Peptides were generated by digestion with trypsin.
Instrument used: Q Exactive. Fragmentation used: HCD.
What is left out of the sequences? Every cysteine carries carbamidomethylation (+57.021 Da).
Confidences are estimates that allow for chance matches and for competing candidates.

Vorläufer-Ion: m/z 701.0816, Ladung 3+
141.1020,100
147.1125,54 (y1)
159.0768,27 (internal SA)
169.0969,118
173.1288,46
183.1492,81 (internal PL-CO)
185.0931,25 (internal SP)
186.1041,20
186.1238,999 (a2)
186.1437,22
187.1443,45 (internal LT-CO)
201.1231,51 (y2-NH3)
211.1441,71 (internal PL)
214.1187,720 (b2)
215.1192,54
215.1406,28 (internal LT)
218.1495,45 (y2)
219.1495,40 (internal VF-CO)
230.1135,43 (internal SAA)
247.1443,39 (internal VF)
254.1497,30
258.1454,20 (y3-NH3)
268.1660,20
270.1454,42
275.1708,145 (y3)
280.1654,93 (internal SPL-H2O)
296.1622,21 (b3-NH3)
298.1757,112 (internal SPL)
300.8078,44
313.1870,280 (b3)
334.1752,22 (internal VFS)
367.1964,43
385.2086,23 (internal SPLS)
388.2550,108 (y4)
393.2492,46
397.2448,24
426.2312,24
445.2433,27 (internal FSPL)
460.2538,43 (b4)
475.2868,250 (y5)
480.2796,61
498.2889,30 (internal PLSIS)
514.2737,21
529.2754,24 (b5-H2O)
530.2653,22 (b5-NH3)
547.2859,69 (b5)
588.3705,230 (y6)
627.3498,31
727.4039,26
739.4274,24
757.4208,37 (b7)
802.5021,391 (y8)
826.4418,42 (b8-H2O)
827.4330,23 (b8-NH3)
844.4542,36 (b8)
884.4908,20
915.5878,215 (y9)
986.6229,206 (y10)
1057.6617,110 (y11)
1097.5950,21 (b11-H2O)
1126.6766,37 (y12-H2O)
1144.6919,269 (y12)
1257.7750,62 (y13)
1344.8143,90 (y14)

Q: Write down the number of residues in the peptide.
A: It contains 21 residues.

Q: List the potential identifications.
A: NVVFSPLSISAALTILSLGAK, very strong, 99%

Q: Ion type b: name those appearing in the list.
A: b2, b3, b4, b5, b7 and b8.

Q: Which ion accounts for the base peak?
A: That peak, m/z 186.1238, is a2: the first 2 residues (NV), charge 1+, minus CO.